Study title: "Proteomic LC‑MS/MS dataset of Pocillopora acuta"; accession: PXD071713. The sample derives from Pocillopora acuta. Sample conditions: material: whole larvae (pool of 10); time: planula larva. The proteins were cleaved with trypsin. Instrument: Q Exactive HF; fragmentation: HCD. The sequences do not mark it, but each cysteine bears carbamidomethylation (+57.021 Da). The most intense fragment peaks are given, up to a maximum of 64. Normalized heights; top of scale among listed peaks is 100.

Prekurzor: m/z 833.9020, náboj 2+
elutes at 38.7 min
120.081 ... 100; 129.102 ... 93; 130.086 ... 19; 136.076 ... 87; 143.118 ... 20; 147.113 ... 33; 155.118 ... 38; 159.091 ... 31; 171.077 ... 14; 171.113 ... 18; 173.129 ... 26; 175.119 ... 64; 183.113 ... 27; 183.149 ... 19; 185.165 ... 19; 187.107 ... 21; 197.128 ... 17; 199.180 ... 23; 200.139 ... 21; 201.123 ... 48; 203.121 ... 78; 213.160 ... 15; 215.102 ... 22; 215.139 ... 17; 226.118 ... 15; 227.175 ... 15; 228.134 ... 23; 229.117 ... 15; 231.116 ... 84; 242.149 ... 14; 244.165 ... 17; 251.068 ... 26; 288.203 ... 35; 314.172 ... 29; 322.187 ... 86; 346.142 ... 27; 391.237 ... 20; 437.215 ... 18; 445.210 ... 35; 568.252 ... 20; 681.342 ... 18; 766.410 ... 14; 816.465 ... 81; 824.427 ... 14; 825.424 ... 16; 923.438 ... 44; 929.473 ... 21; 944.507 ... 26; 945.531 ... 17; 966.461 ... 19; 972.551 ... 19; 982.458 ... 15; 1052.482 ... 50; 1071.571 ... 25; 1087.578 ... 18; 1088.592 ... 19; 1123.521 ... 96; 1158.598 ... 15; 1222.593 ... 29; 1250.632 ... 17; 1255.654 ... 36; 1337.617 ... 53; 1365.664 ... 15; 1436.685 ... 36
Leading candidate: VMVDVAENQLMDFR
Posterior probability: 0.99
PTMs: none
Elemental formula: C71H115N19O23S2
Theoretical neutral mass: 1665.7855 Da
Share of listed intensity explained: 42%
Protein: glutathione transferase (PMEA_00024157, A0AAU9XIM6)
Interpreted peaks: 175.119 = y1, 322.187 = y2, 437.215 = y3, 568.252 = y4, 681.342 = y5, 923.438 = y7, 1052.482 = y8, 1123.521 = y9, 1222.593 = y10, 1337.617 = y11, 1436.685 = y12, 231.116 = b2, 445.210 = b4, 203.121 = a2, 314.172 = int. VDV, 346.142 = int. MVD, 120.081 = immonium F